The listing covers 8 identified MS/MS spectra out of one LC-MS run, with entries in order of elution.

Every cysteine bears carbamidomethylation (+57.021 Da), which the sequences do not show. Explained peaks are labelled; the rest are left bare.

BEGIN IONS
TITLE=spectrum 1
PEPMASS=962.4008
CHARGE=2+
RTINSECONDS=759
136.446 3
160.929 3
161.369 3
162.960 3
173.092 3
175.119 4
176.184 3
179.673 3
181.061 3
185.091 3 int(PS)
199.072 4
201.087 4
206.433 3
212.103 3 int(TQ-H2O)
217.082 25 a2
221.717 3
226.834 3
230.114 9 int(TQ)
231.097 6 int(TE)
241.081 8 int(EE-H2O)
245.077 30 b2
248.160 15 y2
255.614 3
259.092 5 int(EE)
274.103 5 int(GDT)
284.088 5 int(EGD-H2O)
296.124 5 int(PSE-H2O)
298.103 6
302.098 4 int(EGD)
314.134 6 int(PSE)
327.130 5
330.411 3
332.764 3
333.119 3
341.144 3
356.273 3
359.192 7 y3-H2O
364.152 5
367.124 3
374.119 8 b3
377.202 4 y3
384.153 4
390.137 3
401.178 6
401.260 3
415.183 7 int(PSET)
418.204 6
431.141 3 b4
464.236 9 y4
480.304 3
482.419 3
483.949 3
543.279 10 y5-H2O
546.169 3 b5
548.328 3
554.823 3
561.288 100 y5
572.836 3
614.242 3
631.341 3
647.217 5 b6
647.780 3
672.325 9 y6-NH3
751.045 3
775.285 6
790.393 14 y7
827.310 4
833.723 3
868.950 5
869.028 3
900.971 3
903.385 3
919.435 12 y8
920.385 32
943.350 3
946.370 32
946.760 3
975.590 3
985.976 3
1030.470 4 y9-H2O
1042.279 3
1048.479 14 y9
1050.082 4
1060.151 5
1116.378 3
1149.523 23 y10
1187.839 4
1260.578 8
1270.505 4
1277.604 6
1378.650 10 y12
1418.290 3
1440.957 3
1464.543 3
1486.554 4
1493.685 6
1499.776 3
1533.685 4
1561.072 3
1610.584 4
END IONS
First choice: DEEGDTQTEETQPSETK (prob. 99%)
Theoretical neutral mass: 1922.7865 Da
Error: +0.3 ppm
Bond coverage: 13 of 16

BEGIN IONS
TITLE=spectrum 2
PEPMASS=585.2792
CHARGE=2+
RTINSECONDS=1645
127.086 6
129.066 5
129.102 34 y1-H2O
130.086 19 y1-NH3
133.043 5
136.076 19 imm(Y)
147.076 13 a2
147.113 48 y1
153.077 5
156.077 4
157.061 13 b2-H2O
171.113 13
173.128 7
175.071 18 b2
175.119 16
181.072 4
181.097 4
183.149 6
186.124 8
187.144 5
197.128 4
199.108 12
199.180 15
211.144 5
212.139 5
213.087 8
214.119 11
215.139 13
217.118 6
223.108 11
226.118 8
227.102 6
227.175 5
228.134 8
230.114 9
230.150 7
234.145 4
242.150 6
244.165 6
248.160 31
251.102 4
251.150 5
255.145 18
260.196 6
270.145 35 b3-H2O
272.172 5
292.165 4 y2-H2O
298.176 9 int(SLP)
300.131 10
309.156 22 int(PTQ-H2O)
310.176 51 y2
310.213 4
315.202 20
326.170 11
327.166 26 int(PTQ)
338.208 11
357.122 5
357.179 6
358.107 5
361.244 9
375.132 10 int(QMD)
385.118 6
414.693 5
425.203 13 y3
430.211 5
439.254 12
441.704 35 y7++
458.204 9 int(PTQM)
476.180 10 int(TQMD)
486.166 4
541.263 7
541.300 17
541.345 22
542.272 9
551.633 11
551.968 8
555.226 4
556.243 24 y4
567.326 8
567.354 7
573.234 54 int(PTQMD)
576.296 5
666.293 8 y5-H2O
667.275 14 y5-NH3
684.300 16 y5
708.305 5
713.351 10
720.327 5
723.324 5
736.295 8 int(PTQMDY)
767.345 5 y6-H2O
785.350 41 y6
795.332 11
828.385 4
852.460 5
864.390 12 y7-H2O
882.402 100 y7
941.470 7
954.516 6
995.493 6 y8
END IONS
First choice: SSLPTQMDYK (prob. 99%)
Theoretical neutral mass: 1168.5434 Da
Error: +0.4 ppm
Bond coverage: 8 of 9

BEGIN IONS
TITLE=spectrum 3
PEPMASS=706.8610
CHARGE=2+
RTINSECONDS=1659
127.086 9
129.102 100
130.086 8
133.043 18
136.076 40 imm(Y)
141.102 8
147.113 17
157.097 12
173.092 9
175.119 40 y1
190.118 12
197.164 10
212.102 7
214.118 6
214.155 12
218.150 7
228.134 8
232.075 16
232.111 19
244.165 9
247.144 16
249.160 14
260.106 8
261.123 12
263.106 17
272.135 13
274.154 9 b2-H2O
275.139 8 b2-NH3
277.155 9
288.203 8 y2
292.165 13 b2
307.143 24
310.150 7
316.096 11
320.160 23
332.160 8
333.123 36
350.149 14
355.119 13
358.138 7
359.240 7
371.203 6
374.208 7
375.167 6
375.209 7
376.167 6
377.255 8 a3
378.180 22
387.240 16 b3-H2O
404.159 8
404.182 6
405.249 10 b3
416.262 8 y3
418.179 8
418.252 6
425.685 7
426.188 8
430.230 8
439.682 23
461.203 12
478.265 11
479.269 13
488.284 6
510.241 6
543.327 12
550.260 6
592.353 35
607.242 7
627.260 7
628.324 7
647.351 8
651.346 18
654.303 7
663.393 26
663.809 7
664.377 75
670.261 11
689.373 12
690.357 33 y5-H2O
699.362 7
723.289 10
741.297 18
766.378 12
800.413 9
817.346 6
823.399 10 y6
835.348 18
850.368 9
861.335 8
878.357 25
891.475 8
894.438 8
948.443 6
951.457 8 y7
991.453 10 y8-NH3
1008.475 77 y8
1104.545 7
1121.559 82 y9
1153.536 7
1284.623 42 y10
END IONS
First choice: KYLGQDYEQLR (prob. 99%)
Theoretical neutral mass: 1411.7096 Da
Error: -1.5 ppm
Bond coverage: 8 of 10

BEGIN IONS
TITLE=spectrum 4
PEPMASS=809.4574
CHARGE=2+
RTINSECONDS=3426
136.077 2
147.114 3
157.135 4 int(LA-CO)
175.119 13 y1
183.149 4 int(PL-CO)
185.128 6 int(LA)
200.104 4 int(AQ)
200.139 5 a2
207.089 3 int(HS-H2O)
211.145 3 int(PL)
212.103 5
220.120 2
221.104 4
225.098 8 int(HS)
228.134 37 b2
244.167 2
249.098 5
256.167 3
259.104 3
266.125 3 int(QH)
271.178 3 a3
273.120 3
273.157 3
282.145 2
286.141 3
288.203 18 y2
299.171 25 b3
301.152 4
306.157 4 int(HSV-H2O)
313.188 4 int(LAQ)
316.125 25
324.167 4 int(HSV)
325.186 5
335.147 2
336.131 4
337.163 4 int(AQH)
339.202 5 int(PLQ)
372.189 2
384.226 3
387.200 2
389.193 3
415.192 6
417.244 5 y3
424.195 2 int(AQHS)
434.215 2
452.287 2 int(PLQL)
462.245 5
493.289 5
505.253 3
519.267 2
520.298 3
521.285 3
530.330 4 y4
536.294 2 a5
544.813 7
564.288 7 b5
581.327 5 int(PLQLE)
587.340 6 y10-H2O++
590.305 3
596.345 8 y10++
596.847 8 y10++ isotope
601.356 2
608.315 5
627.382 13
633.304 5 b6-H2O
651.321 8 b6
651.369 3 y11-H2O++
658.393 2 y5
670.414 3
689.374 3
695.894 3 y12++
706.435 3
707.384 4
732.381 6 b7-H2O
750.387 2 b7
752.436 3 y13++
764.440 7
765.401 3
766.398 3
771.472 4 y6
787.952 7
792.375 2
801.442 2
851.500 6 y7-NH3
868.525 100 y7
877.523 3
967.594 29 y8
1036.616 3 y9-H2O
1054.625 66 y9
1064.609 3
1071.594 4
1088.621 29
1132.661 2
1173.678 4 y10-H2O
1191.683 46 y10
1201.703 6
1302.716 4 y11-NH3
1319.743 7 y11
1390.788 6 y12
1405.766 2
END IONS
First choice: [+43.0058]-ALAQHSVPLQLELR (prob. 99%)
Theoretical neutral mass: 1616.8998 Da
Error: +0.3 ppm
Bond coverage: 13 of 13

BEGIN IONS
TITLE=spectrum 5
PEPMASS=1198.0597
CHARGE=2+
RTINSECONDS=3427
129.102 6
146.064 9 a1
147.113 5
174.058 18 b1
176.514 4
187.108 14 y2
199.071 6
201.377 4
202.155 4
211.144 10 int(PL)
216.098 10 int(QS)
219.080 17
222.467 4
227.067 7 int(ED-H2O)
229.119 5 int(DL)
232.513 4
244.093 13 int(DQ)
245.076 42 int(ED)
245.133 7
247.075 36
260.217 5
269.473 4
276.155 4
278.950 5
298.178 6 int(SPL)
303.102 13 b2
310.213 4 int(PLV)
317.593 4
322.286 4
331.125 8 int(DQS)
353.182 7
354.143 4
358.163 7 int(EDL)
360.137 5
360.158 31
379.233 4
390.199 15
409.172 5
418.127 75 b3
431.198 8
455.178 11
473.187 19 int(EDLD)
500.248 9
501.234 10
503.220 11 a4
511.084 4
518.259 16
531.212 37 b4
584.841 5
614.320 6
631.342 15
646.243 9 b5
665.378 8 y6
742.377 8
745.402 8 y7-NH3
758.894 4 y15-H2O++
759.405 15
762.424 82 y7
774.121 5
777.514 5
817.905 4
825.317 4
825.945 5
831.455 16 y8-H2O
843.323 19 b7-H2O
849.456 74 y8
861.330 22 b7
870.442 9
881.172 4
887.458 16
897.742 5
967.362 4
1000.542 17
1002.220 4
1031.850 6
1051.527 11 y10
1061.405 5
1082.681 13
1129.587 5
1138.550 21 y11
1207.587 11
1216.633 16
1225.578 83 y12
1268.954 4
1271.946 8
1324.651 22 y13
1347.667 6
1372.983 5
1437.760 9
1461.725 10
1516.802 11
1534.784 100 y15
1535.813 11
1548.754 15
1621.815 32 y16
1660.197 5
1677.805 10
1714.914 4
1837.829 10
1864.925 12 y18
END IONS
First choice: [+42.0106]-MEDLDQSPLVSSSDSPPRPQPA (prob. 99%)
Theoretical neutral mass: 2394.1009 Da
Error: +1.6 ppm
Bond coverage: 15 of 21

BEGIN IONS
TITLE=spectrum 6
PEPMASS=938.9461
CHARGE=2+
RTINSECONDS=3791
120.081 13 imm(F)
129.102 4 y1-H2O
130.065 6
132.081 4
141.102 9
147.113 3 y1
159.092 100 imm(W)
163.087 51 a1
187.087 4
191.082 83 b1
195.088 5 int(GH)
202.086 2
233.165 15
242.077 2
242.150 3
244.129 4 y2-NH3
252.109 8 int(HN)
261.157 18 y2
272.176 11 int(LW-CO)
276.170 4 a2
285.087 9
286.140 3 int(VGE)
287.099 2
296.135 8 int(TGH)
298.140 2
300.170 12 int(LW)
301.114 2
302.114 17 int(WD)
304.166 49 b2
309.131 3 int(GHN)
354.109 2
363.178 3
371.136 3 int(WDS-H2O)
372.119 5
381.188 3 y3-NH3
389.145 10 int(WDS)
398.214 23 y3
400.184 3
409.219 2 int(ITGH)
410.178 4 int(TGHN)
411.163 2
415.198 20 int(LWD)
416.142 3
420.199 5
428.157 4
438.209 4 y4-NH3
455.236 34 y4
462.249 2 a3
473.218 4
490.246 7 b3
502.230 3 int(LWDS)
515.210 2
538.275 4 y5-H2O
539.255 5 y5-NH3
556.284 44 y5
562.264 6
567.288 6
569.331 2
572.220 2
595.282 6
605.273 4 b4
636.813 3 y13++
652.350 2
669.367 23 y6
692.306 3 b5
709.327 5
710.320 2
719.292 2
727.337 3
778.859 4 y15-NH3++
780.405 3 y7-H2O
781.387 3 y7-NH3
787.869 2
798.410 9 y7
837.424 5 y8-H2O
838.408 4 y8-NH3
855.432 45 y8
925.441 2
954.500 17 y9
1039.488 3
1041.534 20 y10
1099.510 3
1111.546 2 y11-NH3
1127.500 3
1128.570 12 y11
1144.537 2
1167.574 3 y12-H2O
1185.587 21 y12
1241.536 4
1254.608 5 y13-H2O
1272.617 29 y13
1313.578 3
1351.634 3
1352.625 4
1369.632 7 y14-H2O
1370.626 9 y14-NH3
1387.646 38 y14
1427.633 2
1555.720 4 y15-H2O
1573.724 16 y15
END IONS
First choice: [+43.0058]-FLWDSGSSVGEITGHNK (prob. 99%)
Theoretical neutral mass: 1875.8751 Da
Error: +1.3 ppm
Bond coverage: 16 of 16

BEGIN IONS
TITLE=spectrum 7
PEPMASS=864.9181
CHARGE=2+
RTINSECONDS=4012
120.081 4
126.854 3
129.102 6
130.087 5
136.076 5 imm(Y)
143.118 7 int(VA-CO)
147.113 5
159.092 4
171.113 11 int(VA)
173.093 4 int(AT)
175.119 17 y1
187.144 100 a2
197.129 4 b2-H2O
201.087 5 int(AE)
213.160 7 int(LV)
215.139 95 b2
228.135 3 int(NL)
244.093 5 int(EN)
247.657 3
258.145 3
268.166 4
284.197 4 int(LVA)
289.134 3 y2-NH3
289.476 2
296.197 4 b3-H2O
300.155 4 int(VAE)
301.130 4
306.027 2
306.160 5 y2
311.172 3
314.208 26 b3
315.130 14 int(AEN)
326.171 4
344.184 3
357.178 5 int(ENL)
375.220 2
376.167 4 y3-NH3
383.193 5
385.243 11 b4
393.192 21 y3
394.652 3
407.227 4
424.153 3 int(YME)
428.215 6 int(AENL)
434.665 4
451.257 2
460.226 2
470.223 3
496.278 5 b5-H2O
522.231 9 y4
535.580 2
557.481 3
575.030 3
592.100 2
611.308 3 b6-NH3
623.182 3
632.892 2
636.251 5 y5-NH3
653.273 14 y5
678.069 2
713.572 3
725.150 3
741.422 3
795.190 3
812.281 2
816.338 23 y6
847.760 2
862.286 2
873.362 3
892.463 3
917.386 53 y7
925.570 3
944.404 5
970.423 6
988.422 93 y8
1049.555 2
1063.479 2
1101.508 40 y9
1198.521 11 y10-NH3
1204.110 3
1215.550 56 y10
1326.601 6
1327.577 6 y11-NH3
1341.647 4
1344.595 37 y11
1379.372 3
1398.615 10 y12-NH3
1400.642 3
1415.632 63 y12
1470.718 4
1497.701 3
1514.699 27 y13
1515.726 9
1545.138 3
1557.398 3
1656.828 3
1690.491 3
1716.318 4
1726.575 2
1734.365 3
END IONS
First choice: TLVAENLATYMESMR (prob. 99%)
Theoretical neutral mass: 1727.8222 Da
Error: -0.3 ppm
Bond coverage: 13 of 14

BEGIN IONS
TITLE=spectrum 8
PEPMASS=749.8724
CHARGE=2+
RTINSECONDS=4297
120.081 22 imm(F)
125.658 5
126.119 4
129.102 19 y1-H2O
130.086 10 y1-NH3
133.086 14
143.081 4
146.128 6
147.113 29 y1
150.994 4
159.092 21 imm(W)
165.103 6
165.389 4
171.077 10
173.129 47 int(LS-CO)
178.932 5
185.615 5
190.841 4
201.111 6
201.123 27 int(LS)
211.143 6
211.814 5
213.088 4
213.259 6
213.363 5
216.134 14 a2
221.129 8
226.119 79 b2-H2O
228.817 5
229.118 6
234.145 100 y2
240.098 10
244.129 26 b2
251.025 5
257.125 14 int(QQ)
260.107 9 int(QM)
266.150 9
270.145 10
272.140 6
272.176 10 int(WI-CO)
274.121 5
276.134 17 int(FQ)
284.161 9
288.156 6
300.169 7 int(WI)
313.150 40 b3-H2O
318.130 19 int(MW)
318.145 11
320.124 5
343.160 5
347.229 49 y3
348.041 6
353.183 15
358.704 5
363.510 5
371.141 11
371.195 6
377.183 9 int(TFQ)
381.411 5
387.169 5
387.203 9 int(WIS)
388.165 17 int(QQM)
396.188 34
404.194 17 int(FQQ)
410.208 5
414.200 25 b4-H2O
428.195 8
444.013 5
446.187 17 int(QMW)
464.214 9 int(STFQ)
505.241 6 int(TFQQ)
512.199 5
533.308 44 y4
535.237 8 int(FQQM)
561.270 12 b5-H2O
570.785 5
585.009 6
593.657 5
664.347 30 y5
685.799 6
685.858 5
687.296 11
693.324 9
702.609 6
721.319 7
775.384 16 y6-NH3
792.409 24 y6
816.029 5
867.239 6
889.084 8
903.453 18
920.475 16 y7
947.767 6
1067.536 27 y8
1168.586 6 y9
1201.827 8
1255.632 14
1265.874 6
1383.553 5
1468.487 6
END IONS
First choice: [+43.0058]-SLSTFQQMWISK (prob. 99%)
Theoretical neutral mass: 1497.7286 Da
Error: +1.1 ppm
Bond coverage: 10 of 11

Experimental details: The specimen is from Homo sapiens. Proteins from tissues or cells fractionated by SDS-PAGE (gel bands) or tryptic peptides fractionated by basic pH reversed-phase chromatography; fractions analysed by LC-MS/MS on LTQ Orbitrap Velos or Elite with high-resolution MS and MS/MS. Recorded for this sample: clinical group: histologically normal; time: adult; material: monocytes; extract: basic reversed-phase peptide fractionation; method: basic reversed-phase fractionation, LTQ Orbitrap Elite; fraction: 20. Fragmentation used: HCD.